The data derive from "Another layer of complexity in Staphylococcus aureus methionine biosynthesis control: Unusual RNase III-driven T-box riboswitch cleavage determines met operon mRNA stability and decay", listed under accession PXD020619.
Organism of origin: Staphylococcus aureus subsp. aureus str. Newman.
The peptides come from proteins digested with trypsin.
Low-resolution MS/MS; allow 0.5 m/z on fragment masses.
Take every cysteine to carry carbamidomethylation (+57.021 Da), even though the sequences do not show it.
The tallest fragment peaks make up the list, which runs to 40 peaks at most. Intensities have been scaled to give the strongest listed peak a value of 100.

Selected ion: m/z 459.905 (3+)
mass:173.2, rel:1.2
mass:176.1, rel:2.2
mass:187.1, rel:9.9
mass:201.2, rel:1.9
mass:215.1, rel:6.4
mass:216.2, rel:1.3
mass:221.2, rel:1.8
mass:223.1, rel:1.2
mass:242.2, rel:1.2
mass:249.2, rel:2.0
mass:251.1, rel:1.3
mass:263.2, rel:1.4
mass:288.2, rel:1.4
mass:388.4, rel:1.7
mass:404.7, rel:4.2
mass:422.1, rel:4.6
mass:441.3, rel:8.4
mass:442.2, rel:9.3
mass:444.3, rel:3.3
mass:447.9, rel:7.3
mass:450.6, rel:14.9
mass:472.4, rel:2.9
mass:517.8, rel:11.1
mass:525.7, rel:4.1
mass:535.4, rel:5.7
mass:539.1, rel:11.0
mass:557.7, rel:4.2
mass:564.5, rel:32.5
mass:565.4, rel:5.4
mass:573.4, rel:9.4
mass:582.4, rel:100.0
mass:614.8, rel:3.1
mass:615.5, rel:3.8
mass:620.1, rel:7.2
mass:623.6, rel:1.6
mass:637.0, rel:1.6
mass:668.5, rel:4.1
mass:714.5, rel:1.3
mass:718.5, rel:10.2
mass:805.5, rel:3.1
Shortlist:
1) DVETRLEFGSPK, 90%
Modified residues: none | Calculated monoisotopic mass: 1376.6936 Da | Explained intensity: 46% | Backbone bonds with an ion: 3 of 11 | From protein: Putative universal stress protein SAV1710 (SAV1710, Q99TF3) | Location: 82-93 | Species: Staphylococcus aureus | Neutral mass: 1376.693 Da | Stretches of unproven order: D1-V2, T4-E7, F8-K12
Fragment matches:
mass:173.2, rel:1.2, ion:?
mass:176.1, rel:2.2, ion:?
mass:187.1, rel:9.9, ion:a2
mass:201.2, rel:1.9, ion:?
mass:215.1, rel:6.4, ion:b2
mass:216.2, rel:1.3, ion:?
mass:221.2, rel:1.8, ion:?
mass:223.1, rel:1.2, ion:?
mass:242.2, rel:1.2, ion:?
mass:249.2, rel:2.0, ion:?
mass:251.1, rel:1.3, ion:?
mass:263.2, rel:1.4, ion:?
mass:288.2, rel:1.4, ion:?
mass:388.4, rel:1.7, ion:?
mass:404.7, rel:4.2, ion:?
mass:422.1, rel:4.6, ion:?
mass:441.3, rel:8.4, ion:?
mass:442.2, rel:9.3, ion:?
mass:444.3, rel:3.3, ion:?
mass:447.9, rel:7.3, ion:?
mass:450.6, rel:14.9, ion:?
mass:472.4, rel:2.9, ion:?
mass:517.8, rel:11.1, ion:y9++
mass:525.7, rel:4.1, ion:?
mass:535.4, rel:5.7, ion:y5
mass:539.1, rel:11.0, ion:?
mass:557.7, rel:4.2, ion:?
mass:564.5, rel:32.5, ion:?
mass:565.4, rel:5.4, ion:?
mass:573.4, rel:9.4, ion:y10-H2O++ or a5
mass:582.4, rel:100.0, ion:y10++
mass:614.8, rel:3.1, ion:?
mass:615.5, rel:3.8, ion:?
mass:620.1, rel:7.2, ion:?
mass:623.6, rel:1.6, ion:?
mass:637.0, rel:1.6, ion:?
mass:668.5, rel:4.1, ion:?
mass:714.5, rel:1.3, ion:?
mass:718.5, rel:10.2, ion:?
mass:805.5, rel:3.1, ion:?